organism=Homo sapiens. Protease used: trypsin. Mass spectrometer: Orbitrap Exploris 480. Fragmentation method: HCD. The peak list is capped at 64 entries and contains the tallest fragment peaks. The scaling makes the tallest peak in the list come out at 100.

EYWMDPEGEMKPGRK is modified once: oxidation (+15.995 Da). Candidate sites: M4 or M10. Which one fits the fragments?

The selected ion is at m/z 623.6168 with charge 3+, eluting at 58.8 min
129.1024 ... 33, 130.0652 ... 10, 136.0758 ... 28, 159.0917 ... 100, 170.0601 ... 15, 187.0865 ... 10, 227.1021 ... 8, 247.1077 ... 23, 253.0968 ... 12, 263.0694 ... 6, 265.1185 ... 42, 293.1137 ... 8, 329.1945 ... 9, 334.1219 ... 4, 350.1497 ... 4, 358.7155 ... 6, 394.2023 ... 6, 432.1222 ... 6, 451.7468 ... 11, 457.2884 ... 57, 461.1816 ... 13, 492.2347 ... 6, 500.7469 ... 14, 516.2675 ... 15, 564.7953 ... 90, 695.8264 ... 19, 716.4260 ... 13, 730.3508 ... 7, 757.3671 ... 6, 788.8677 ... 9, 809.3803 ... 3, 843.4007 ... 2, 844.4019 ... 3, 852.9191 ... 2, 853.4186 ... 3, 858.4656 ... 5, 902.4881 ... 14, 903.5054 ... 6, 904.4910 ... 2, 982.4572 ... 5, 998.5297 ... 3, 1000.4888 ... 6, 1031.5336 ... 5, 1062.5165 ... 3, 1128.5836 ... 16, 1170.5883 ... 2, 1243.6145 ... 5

The modified residue is M4: EYWM(ox)DPEGEMKPGRK. The fragment evidence, y9^2 at 516.2675, y10^2 at 564.7953 and y10 at 1128.5836, agrees with M4 but not with M10.

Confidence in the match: almost certain
What each peak is: 129.1024 is y1-H2O, 136.0758 is Imm-Y, 159.0917 is Imm-W, 227.1021 is internal PE, 263.0694 is internal M(ox)D, 265.1185 is a2, 293.1137 is b2, 334.1219 is internal WM(ox), 350.1497 is internal YW, 358.7155 is y6^2, 451.7468 is y8^2, 457.2884 is y4, 461.1816 is b3-H2O, 516.2675 is y9^2, 564.7953 is y10^2, 695.8264 is y12^2, 716.4260 is y6, 788.8677 is y13^2, 902.4881 is y8, 1031.5336 is y9, 1128.5836 is y10, 1243.6145 is y11